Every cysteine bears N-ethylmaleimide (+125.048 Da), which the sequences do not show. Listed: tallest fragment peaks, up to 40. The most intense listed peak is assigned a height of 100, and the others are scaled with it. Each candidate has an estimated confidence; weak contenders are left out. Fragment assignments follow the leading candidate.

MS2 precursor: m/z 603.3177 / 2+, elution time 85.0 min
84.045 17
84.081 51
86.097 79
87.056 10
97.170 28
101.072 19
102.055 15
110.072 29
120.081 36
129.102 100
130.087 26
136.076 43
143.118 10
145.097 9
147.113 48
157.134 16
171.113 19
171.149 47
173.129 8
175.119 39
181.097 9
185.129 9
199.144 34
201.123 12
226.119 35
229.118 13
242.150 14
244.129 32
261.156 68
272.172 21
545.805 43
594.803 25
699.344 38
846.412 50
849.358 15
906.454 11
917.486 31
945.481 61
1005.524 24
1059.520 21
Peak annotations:
y1	147.11
y2	261.16
y9²⁺	545.81
b6	699.34
b7	846.41
b8	945.48
b9	1059.52
y1-H2O	129.10
y1-NH3	130.09
y2-NH3	244.13
a8	917.49
p-NH3²⁺	594.80
internal IA-CO	157.13
internal IA	185.13
imm. E-H2O	84.05
imm. K-NH3	84.08
imm. L/I	86.10
imm. N	87.06
imm. E	102.06
imm. F	120.08
Proposed peptides:
1. DRNIAEFVNK, probability 99%
Elemental formula: C52H84N16O17 | Bond coverage: 5 of 9 | Species: Drosophila melanogaster | Residues the ladder does not order: R2-E6

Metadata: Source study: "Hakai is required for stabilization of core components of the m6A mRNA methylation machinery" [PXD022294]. The sample analysed here came from Drosophila melanogaster. Recorded for this sample: strain: S2R+; material: cells; genotype: control knockdown (lacZ dsRNA). Proteins were digested with trypsin. Instrument: Q Exactive Plus (fragmentation by HCD).